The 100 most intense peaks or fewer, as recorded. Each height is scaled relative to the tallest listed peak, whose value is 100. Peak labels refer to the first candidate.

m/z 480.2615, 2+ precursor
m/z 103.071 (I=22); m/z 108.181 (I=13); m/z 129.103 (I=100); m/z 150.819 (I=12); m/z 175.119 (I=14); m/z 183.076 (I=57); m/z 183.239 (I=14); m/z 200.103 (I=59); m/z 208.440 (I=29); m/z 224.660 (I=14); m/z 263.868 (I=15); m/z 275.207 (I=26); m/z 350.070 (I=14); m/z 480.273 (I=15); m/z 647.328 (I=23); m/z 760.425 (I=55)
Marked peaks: y1-18 = 129.103 | b2-17 = 183.076 | b2 = 200.103 | y2 = 275.207 | y5 = 647.328 | y6 = 760.425
Proposed peptide: AQLENEKK
Estimated confidence: 0.90
Mods: none
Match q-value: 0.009
Protein: Radixin (RDX, P35241)
Organism: Homo sapiens
Neutral mass: 958.508 Da
Residues the ladder does not order: A1-Q2, E4-E6

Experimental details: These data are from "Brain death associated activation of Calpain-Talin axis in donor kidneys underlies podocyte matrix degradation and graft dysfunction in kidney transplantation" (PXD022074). The biological source of the sample is Homo sapiens. Sample details: run type: fraction series; material: kidney cortex biopsy, pooled; fraction: gel slice 05. The digestion used trypsin. Acquired on Q Exactive HF.